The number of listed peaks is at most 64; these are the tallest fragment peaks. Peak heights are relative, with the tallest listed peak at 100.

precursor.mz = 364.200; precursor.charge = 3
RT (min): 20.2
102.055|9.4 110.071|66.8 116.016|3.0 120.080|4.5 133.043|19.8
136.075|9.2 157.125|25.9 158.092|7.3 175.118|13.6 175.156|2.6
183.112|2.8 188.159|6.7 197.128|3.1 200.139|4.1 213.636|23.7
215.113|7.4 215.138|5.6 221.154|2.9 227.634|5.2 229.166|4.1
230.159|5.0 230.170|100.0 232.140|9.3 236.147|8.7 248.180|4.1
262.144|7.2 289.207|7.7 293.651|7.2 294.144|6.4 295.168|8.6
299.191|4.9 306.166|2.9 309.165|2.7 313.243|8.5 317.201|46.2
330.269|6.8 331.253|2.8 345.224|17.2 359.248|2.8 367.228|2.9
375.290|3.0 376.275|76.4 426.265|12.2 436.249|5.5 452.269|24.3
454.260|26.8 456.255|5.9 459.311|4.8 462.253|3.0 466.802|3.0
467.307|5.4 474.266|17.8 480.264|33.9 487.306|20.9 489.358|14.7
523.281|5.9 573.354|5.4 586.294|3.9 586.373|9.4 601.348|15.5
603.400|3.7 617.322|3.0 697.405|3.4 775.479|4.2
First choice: [TMT6plex]-SYHEIGR - very strong, 99%
Modifications: a TMT 6/10/11-plex tag on the N-terminus; Formula: C45[13C]4H76N13[15N]O14; Theoretical neutral mass: 1089.5770 Da; Share of listed intensity explained: 48%; Backbone bonds with an ion: 6 of 6; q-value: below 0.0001; Source protein: Anion exchange protein (SLC4A4, A0ABI7XV37); Residues: 403-409; Neutral mass: 1089.578 Da
Matched peaks: whole tag (230.170), H immonium (110.071), b1 (317.201), b2 (480.264), a2 (452.269), y4 (474.266), y3 (345.224), y1 (175.118), E immonium (102.055), y2 (232.140), Y immonium (136.075), a1 (289.207), y2-NH3 (215.113), y1-NH3 (158.092), y4-H2O (456.255), b2-H2O (462.253), b3 (617.322), y5++ (306.166), b3++ (309.165)

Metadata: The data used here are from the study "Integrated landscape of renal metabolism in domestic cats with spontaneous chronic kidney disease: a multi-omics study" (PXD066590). The material is from Felis catus. Sample conditions: material: kidney cortex. The proteins were cleaved with trypsin. Mass spectrometer used: Orbitrap Fusion Lumos.